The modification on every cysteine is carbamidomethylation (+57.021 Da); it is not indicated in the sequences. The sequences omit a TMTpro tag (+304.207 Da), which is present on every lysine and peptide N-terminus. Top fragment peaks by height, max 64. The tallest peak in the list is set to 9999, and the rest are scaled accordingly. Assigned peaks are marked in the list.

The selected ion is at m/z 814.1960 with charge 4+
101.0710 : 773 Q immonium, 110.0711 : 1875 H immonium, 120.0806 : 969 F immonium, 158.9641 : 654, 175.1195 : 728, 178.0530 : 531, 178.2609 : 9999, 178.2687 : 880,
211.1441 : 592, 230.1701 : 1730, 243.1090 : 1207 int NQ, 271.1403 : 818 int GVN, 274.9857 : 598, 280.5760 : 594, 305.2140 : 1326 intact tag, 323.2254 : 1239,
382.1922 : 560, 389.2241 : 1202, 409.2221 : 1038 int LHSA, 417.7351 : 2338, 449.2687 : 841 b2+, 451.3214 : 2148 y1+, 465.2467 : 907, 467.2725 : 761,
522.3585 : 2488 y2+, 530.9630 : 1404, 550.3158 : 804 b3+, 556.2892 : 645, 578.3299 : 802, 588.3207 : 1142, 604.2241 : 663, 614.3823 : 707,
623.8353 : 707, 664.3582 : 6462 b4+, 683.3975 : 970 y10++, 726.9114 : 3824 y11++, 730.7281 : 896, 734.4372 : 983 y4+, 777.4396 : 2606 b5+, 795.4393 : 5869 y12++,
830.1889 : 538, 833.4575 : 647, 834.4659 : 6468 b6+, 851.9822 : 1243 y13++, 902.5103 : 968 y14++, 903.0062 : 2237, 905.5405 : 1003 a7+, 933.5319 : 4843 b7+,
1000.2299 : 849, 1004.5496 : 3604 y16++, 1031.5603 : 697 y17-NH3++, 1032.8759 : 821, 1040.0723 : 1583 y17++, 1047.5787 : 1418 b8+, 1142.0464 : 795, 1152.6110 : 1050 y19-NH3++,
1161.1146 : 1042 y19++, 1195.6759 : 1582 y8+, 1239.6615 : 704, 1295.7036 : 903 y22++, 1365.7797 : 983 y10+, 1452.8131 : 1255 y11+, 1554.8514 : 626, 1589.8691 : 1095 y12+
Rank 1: GSTNLGVNQAGFTLHSAVYAARPDAK - 99%
Modified residues: only the fixed ones
Formula: C131[13C]14H231N37[15N]4O43
Precursor mass error: +1.5 ppm
Observed mass: 3252.755 Da

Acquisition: The sample derives from Mus musculus. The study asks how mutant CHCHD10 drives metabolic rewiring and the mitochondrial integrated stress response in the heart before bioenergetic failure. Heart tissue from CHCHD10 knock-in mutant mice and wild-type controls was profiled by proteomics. Enzyme: trypsin. Which instrument and fragmentation? Orbitrap Fusion Lumos and HCD.